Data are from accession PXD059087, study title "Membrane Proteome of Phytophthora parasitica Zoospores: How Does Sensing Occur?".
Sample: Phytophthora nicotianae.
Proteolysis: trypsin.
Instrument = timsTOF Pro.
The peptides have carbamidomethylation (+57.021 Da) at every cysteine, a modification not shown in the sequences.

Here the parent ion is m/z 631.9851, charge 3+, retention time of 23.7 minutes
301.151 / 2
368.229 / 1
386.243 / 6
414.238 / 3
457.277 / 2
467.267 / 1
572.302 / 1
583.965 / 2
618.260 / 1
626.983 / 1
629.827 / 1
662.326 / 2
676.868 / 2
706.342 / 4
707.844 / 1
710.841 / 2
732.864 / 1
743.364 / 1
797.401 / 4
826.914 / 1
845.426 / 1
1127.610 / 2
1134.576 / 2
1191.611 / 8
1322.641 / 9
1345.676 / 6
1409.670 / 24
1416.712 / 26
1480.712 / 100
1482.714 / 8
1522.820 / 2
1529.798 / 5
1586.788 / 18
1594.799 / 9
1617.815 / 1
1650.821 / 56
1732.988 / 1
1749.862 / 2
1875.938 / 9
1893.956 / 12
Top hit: SGVGIASMGVM(+15.99)RPELAM(+15.99)R, probability 85%
Modifications: oxidation on M11 and oxidation on M17 | Formula: C77H136N24O25S3 | Precursor mass error: +3.4 ppm | Share of listed intensity explained: 75% | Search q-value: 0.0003 | Neutral mass: 1892.933 Da
Fragment annotation: b4 = 301.151; a5 = 386.243; b5 = 414.238; b6-H2O = 467.267; b7 = 572.302; y16(3+) = 583.965; y14(2+) = 797.401; y9 = 1134.576; y10 = 1191.611; y11 = 1322.641; y12-CH4SO = 1345.676; y12 = 1409.670; y13-CH4SO = 1416.712; y13 = 1480.712; y14-CH4SO = 1529.798; y15 = 1650.821; y16 = 1749.862